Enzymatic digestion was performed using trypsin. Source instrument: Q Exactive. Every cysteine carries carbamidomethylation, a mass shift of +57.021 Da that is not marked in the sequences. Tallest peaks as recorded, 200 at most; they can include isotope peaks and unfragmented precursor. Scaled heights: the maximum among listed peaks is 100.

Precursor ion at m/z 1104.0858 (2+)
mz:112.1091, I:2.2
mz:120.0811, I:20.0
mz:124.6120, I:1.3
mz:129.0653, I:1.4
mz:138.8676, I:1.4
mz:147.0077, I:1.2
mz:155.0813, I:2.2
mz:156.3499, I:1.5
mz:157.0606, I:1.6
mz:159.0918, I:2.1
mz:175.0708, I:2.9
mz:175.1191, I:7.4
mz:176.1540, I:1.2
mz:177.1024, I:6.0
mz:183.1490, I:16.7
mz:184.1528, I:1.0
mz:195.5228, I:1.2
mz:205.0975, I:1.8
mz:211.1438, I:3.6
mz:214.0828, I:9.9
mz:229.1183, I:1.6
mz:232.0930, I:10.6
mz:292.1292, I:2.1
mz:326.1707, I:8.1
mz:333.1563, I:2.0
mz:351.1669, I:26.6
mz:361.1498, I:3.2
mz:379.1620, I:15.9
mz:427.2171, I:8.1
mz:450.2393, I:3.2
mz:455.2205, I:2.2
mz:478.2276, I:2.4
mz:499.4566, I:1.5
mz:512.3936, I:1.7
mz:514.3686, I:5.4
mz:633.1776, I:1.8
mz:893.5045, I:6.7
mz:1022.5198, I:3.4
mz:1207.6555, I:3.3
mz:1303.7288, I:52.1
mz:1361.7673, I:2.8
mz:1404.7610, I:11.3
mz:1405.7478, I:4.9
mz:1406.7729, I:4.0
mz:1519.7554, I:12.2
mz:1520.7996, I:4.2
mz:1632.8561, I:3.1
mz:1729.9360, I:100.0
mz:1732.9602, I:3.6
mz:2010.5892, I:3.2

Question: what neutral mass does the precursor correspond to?
Computed: 2206.157 Da. Method: (m/z − 1.00728) × 2.

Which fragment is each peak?
y(1) 175.1191 | y(4) 514.3686 | y(7) 893.5045 | y(11) 1303.7288 | y(12) 1404.7610 | y(14) 1632.8561 | y(15) 1729.9360 | b(2) 175.0708 | b(3) 232.0930 | b(4) 379.1620 | b(5) 478.2276 | b(2)-H2O 157.0606 | b(3)-H2O 214.0828 | b(4)-H2O 361.1498 | a(4) 351.1669 | int GF-CO 177.1024 | int PI-CO 183.1490 | int GF 205.0975 | int PI 211.1438 | int ID 229.1183 | int SGF 292.1292 | int PID 326.1707 | int PIDT 427.2171 | Imm-F 120.0811 | int PI-CO iso1 184.1528

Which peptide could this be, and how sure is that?
SSGFVPIDTPALEYSEILLR (0.99)

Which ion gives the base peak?
m/z 1729.9360: y(15), the last 15 residues (PIDTPALEYSEILLR), charge 1+.